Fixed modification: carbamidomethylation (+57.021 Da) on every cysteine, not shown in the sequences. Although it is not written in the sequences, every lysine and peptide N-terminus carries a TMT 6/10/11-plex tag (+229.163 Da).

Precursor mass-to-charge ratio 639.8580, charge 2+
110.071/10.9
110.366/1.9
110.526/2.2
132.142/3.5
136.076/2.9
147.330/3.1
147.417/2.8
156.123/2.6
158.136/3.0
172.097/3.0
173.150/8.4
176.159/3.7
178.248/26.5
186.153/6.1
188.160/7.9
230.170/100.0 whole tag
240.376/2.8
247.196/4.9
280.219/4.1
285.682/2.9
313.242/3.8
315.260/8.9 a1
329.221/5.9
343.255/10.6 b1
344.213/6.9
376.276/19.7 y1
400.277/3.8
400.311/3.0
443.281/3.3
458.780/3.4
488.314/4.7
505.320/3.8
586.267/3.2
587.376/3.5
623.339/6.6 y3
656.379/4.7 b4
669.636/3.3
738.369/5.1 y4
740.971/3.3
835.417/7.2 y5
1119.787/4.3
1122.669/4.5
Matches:
1. LTPDCSK (confidence 98%)
Modified residues: only the fixed ones; Calculated monoisotopic mass: 1277.7055 Da; Protein's organism: Homo sapiens; Neutral mass: 1277.701 Da

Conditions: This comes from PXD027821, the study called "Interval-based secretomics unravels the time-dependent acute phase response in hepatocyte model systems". The sample under study is from Homo sapiens. Peptides were generated by digestion with trypsin. Acquisition was done on Q Exactive.